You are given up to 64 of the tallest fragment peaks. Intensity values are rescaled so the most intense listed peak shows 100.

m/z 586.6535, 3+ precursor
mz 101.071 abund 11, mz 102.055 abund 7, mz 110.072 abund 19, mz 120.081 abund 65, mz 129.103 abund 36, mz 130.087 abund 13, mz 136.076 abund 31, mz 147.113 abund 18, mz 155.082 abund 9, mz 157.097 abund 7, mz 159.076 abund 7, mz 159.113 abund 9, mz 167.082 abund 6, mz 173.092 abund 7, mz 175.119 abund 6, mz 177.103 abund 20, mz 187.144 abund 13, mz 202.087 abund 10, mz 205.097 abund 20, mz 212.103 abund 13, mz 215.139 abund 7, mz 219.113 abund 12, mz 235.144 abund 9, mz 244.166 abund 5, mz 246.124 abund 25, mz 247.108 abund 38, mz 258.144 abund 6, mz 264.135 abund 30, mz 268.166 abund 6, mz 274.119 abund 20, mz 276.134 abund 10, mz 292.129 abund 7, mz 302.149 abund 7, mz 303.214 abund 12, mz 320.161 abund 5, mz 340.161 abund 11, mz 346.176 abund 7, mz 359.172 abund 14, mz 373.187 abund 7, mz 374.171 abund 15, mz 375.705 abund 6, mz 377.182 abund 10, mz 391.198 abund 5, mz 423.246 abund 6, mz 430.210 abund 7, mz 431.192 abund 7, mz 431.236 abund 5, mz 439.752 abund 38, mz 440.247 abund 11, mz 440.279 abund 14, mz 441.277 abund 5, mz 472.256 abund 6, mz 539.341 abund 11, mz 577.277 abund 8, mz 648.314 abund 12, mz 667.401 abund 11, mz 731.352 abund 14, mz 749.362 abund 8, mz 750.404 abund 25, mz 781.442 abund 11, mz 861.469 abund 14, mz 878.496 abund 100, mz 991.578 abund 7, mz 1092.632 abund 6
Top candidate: QYVGFATLPNQVHRK, 0.99
Modifications: none
Error: +0.8 ppm
Bonds covered: 10 of 14
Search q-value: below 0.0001
Neutral mass: 1756.939 Da
Explained peaks: y7 = 878.496; imm F = 120.081; y7^2 = 439.752; y1-H2O = 129.103; imm Y = 136.076; a2 = 264.135; int GF-CO = 177.103; b2-H2O = 274.119; int GF = 205.097; imm H = 110.072; y1 = 147.113; b3-NH3 = 374.171; y7-NH3 = 861.469; int TL-CO = 187.144; int PN = 212.103; y1-NH3 = 130.087; y2 = 303.214; int FA = 219.113; b6-H2O = 648.314; y5 = 667.401; y6 = 781.442; a1 = 101.071; y4 = 539.341; int PNQ = 340.161; int GFAT = 377.182; int GFA = 276.134; int AT-H2O = 155.082; b5-H2O = 577.277; b7-H2O = 749.362; b2 = 292.129; y8 = 991.578; int TL = 215.139; int VG = 157.097; b4-NH3 = 431.192; b4-H2O = 430.210; b3-H2O = 373.187; int AT = 173.092; y3-NH3 = 423.246; y9 = 1092.632; y7-NH3^2 = 431.236; b3 = 391.198; int YVG = 320.161

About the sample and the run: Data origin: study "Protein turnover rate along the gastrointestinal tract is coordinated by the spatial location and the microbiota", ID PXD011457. Organism: Mus musculus. The sample: fraction: SAX fraction pH 11. Cleaved with trypsin. Note that fragmentation was by HCD.